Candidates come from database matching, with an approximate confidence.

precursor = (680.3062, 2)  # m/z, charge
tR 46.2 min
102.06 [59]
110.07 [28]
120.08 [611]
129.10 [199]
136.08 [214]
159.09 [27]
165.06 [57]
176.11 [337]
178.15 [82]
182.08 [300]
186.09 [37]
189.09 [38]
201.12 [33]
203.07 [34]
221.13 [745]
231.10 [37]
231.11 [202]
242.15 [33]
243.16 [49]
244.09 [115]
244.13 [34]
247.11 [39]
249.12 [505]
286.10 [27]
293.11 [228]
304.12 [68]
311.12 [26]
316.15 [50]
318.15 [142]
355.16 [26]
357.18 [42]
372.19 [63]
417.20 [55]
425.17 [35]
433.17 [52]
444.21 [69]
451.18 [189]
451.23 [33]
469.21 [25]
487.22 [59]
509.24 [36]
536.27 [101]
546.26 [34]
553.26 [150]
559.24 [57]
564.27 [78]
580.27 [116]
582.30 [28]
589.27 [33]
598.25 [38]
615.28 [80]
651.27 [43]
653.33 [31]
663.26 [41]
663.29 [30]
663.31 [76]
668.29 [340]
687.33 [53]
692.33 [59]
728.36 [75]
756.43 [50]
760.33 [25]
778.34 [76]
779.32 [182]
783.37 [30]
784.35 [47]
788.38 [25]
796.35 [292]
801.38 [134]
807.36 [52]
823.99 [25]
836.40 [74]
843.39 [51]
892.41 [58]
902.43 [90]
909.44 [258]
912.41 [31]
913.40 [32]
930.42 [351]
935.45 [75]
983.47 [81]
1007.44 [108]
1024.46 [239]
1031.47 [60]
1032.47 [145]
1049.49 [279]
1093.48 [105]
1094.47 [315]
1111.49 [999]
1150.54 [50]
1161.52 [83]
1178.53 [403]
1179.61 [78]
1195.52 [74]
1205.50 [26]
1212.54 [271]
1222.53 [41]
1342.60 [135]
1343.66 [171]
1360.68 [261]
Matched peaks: 182.08 y1 +Y | 311.12 y2 +E | 425.17 y3 +N | 553.26 y4 +K | 668.29 y5 +D | 796.35 y6 +Q | 909.44 y7 +L | 1024.46 y8 +D | 1111.49 y9 +S | 1212.54 y10 +T | 249.12 b2 +FT | 451.18 b4 +SD | 564.27 b5 +L | 692.33 b6 +Q | 807.36 b7 +D | 935.45 b8 +K | 1049.49 b9 +N | 1178.53 b10 +E | 293.11 y2-18 | 651.27 y5-17 | 778.34 y6-18 | 779.32 y6-17 | 892.41 y7-17 | 1007.44 y8-17 | 1093.48 y9-18 | 1094.47 y9-17 | 1195.52 y10-17 | 231.11 b2-18 | 318.15 b3-18 | 433.17 b4-18 | 546.26 b5-18 | 1031.47 b9-18 | 1032.47 b9-17 | 1161.52 b10-17 | 221.13 a2 | 536.27 a5 | 1150.54 a10 | 189.09 int. TS | 203.07 int. SD | 242.15 int. LQ | 244.09 int. QD | 244.13 int. DK | 286.10 int. TSD-18 | 304.12 int. TSD | 316.15 int. SDL | 357.18 int. DLQ | 372.19 int. QDK | 417.20 int. TSDL | 444.21 int. SDLQ | 487.22 int. DKNE | 102.06 imm E | 120.08 imm F | 136.08 imm Y
ID: FTSDLQDKNEY
How sure: 99%
PTMs: none
Elemental formula: C59H86N14O23
Monoisotopic mass: 1358.5990 Da
Precursor mass error: -0.9 ppm
Intensity explained: 72%
Protein's organism: Homo sapiens

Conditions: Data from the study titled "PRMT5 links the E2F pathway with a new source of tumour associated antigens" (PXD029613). The biological source of the sample is Homo sapiens. Recorded for this sample: strain: HCT116; material: colon cancer cells. The spectra come from peptides that were not subjected to protease digestion. Tandem mass spectra were obtained on Orbitrap Fusion Lumos.